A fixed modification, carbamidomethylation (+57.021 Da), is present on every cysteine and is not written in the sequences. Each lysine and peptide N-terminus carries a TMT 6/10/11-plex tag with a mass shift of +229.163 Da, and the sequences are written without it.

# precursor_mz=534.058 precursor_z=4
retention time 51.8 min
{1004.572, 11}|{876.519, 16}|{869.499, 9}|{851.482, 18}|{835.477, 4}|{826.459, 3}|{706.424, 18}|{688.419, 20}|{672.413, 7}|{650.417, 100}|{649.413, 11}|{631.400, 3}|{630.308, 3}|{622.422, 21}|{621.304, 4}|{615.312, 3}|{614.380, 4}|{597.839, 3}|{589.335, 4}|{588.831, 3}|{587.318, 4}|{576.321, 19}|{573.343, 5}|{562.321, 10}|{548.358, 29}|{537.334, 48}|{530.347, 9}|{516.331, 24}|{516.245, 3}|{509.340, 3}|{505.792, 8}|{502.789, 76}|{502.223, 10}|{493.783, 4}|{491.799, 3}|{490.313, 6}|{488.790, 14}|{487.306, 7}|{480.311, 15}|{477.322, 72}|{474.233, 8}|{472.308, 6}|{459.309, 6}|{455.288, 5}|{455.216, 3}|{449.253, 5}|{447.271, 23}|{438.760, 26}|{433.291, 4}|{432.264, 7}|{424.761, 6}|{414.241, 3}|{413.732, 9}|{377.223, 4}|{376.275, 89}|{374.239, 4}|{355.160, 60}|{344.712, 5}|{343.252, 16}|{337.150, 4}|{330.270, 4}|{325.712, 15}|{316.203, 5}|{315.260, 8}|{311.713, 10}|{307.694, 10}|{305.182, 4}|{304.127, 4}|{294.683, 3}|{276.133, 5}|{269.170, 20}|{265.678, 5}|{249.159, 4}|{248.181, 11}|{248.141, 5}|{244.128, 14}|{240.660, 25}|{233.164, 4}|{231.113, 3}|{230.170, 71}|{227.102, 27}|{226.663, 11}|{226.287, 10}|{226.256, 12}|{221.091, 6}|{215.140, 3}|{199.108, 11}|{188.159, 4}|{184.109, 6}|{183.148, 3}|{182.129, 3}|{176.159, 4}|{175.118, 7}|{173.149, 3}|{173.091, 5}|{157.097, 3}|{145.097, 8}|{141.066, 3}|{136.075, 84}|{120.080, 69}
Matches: {"LHGLPEQFLYGTATK": "99%"}
PTMs: only the fixed ones | Chemical formula: C94[13C]8H159N21[15N]2O26 | Calculated mass: 2132.2036 Da | Taxon: Homo sapiens | Neutral mass: 2132.203 Da | Stretches of unproven order: none
Ions assigned:
| m/z | ion |
|---|---|
| 120.080 | immonium F |
| 136.075 | immonium Y |
| 145.097 | internal TA-CO |
| 173.091 | internal TA |
| 199.108 | internal PE-CO |
| 221.091 | internal YG |
| 227.102 | internal PE |
| 230.170 | intact tag |
| 240.660 | b2²⁺ |
| 248.141 | internal QF-CO |
| 265.678 | y3-H2O²⁺ |
| 269.170 | b3²⁺ |
| 276.133 | internal QF |
| 315.260 | a1 |
| 316.203 | y4-H2O²⁺ |
| 325.712 | b4²⁺ |
| 337.150 | internal PEQ-H2O |
| 343.252 | b1 |
| 344.712 | y5-H2O²⁺ |
| 355.160 | internal PEQ |
| 374.239 | b5²⁺ |
| 376.275 | y1 |
| 438.760 | b6²⁺ |
| 459.309 | y2-H2O |
| 477.322 | y2 |
| 480.311 | b2 |
| 493.783 | b7-H2O²⁺ |
| 502.789 | b7²⁺ |
| 509.340 | a3 |
| 530.347 | y3-H2O |
| 537.334 | b3 |
| 548.358 | y3 |
| 576.321 | b8²⁺ |
| 615.312 | internal PEQFL |
| 622.422 | a4 |
| 631.400 | y4-H2O |
| 649.413 | y4 |
| 650.417 | b4 |
| 688.419 | y5-H2O |
| 706.424 | y5 |
| 851.482 | y6-H2O |
| 869.499 | y6 |
| 876.519 | b6 |
| 1004.572 | b7 |

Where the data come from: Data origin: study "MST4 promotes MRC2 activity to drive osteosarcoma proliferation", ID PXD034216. The sample was taken from Homo sapiens. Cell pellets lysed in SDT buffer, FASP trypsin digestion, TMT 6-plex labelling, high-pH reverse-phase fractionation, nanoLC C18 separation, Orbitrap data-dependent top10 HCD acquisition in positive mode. Sample conditions: strain: SaOS-2; material: osteosarcoma cells; tmt mix: MST4 overexpression and empty vector control, three replicates each. Protein cleavage by trypsin. The spectra come from Orbitrap Fusion, and fragmentation was by HCD.